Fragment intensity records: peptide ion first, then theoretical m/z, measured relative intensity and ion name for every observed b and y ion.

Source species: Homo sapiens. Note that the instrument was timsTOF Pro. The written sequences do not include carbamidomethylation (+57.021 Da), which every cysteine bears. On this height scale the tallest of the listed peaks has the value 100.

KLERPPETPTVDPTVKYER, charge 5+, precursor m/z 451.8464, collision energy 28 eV
304.162,47 <y(2)>
361.221,60 <b(6)^2+>
398.222,27 <y(6)^2+>
425.743,49 <b(7)^2+>
446.748,54 <y(7)^2+>
467.225,47 <y(3)>
476.267,53 <b(8)^2+>
504.261,83 <y(8)^2+>
527.330,44 <b(4)>
575.317,60 <b(10)^2+>
595.320,100 <y(4)>
604.320,26 <y(10)^2+>
682.364,14 <b(12)^2+>
694.388,50 <y(5)>
795.436,48 <y(6)>
850.478,53 <b(7)>
892.489,32 <y(7)>
951.526,33 <b(8)>
1007.516,15 <y(8)>

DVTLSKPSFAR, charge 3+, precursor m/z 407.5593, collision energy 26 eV
215.103,32 <b(2)>
246.156,12 <y(2)>
393.224,14 <y(3)>
396.722,15 <y(7)^2+>
453.264,14 <y(8)^2+>
480.257,14 <y(4)>
503.788,29 <y(9)^2+>
553.322,11 <y(10)^2+>
577.309,100 <y(5)>
705.404,24 <y(6)>
741.414,16 <b(7)>
792.436,36 <y(7)>
905.520,16 <y(8)>

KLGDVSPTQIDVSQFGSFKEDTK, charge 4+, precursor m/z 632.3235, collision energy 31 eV
248.160,44 <y(2)>
492.230,41 <y(4)>
513.303,43 <b(5)>
600.335,91 <b(6)>
620.325,98 <y(5)>
637.307,100 <y(11)^2+>
686.841,57 <y(12)^2+>
744.354,44 <y(13)^2+>
767.393,74 <y(6)>
798.436,68 <b(8)>
800.896,39 <y(14)^2+>
854.425,54 <y(7)>
864.926,57 <y(15)^2+>
911.447,26 <y(8)>
926.494,42 <b(9)>
1058.515,34 <y(9)>
1273.606,14 <y(11)>

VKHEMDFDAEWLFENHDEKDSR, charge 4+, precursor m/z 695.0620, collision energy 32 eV
262.151,54 <y(2)>
365.230,16 <b(3)>
370.673,30 <b(6)^2+>
377.178,33 <y(3)>
444.208,34 <b(7)^2+>
494.272,17 <b(4)>
500.726,28 <y(8)^2+>
501.721,27 <b(8)^2+>
505.273,16 <y(4)>
537.240,11 <b(9)^2+>
565.247,49 <y(9)^2+>
601.761,23 <b(10)^2+>
625.313,12 <b(5)>
634.315,14 <y(5)>
638.781,99 <y(10)^2+>
694.801,15 <b(11)^2+>
695.323,100 <y(11)^2+>
740.340,23 <b(6)>
749.342,24 <y(6)>
751.343,30 <b(12)^2+>
788.363,50 <y(12)^2+>
824.877,29 <b(13)^2+>
852.884,22 <y(13)^2+>
886.401,7 <y(7)>
887.408,3 <b(7)>
888.403,23 <y(14)^2+>
889.398,18 <b(14)^2+>
945.916,20 <y(15)^2+>
946.420,14 <b(15)^2+>
1000.444,15 <y(8)>
1002.435,25 <b(8)>
1072.463,14 <b(17)^2+>
1073.472,17 <b(9)>
1129.487,13 <y(9)>
1202.515,12 <b(10)>
1276.555,24 <y(10)>